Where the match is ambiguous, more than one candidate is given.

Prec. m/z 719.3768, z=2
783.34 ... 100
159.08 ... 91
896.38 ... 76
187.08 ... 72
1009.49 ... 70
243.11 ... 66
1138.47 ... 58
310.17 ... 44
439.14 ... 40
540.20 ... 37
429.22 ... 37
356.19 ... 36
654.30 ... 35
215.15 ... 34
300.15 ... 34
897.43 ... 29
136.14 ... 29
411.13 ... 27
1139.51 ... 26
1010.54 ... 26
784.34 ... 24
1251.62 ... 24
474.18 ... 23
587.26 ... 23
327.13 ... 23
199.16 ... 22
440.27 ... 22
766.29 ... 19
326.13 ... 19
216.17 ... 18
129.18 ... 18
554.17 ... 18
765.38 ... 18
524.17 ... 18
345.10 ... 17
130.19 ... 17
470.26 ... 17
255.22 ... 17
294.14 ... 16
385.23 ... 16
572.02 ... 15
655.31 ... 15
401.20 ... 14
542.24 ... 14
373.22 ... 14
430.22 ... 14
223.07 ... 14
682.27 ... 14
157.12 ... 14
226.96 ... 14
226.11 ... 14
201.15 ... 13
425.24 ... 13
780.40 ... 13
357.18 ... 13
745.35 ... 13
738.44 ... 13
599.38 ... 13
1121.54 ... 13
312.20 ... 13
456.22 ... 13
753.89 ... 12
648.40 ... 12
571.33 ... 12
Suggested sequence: SVLELIENTEYK
ID confidence: 99%
Alternatives: n/a
PTMs: none; Chemical formula: C64H104N14O23; Theoretical neutral mass: 1436.7399 Da; Error: -0.6 ppm; Backbone bonds with an ion: 9 of 11; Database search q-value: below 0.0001; Protein: Putative signal transduction protein with Nacht domain (Tery_2632, Q111J7); Residues: 273-284; Taxon: Trichodesmium erythraeum; Neutral mass: 1436.739 Da; Residues the ladder does not order: S1-V2, Y11-K12
Annotated peaks: 136.14 = Imm-Y, 159.08 = a2, 187.08 = b2, 300.15 = b3, 310.17 = y2, 401.20 = a4, 411.13 = b4-18, 429.22 = b4, 430.22 = b4 13C, 439.14 = y3, 540.20 = y4, 542.24 = b5, 654.30 = y5, 783.34 = y6, 896.38 = y7, 897.43 = y7 13C, 1009.49 = y8, 1010.54 = y8 13C, 1121.54 = y9-17, 1138.47 = y9, 1139.51 = y9 13C, 1251.62 = y10

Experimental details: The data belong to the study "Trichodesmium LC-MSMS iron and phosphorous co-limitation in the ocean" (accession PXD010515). The biological material was derived from Trichodesmium erythraeum IMS101. Peptides were produced with trypsin as the protease. Acquired on Orbitrap Fusion. The fragment scans are low resolution (about ±0.5 m/z).